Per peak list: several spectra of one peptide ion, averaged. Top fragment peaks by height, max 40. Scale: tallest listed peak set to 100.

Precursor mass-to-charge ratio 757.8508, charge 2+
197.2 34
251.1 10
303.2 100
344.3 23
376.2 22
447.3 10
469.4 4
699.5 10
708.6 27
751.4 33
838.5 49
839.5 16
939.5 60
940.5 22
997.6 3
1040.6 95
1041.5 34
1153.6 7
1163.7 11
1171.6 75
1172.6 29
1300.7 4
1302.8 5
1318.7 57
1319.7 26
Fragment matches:
mz,ion
197.2,b(2)+
303.2,y(2)+
344.3,b(3)+
376.2,y(6)++
447.3,a(4)+
699.5,y(12)-H2O++
708.6,y(12)++
751.4,y(6)+
838.5,y(7)+
839.5,y(7)+ isotope
939.5,y(8)+
940.5,y(8)+ isotope
1040.6,y(9)+
1041.5,y(9)+ isotope
1153.6,y(10)-H2O+
1171.6,y(10)+
1172.6,y(10)+ isotope
1300.7,y(11)-H2O+
1318.7,y(11)+
1319.7,y(11)+ isotope
Leading candidate: VPFMTTSGFEDQR
ID confidence: almost certain
PTMs: none; Chemical formula: C66H99N17O22S; Calculated mass: 1513.6871 Da; Share of listed intensity explained: 96%; Backbone bonds with an ion: 8 of 12

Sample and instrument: Derived from Zea mays. The spectra were recorded with HCD fragmentation. MS2 resolution: low (0.5 m/z tolerance).